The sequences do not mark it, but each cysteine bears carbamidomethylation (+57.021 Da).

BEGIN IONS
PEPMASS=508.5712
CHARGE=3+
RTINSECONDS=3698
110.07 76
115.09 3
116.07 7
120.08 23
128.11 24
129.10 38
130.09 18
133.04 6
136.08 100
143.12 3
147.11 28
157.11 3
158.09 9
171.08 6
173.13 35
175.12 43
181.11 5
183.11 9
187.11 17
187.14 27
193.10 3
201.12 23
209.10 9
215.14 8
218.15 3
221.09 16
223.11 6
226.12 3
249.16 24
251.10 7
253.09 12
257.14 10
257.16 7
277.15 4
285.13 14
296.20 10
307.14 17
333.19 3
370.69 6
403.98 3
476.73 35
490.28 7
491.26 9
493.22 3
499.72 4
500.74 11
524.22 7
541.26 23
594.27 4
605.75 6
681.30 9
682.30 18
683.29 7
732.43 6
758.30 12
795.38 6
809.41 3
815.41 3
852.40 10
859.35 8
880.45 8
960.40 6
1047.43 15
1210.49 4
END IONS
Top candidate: VTIYSTTGCPHCK (near certain, 99%)
Mods: only the fixed ones; Molecular formula: C64H102N18O21S2; Source protein: Uncharacterized protein (TRIADDRAFT_64079, B3S2L2); Order taken from the database: V1-T2, G8-C9, P10-H11
Assignments:
147.11,y1+
307.14,y2+
541.26,y4+
758.30,y6+
859.35,y7+
960.40,y8+
1047.43,y9+
524.22,y9++
1210.49,y10+
605.75,y10++
201.12,b2+
129.10,y1-H2O+
130.09,y1-NH3+
183.11,b2-H2O+
296.20,b3-H2O+
173.13,a2+
187.14,TI-CO internal
215.14,TI internal
223.11,YS-CO internal
249.16,IY-CO internal
251.10,YS internal
277.15,IY internal
110.07,immonium H
133.04,immonium C(cam)
136.08,immonium Y
Likely co-fragmented peptide: YGLSTCASR (2+), giving y1+ 175.12, b2+ 221.09, y3+ 333.19, y4+ 493.22, y5+ 594.27, y6+ 681.30

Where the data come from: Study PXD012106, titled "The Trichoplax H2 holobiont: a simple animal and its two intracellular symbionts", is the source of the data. Sample: Trichoplax sp. H2. Sample details: material: whole animals. For digestion, trypsin was used. The measurements used Q Exactive as the mass spectrometer and HCD for fragmentation.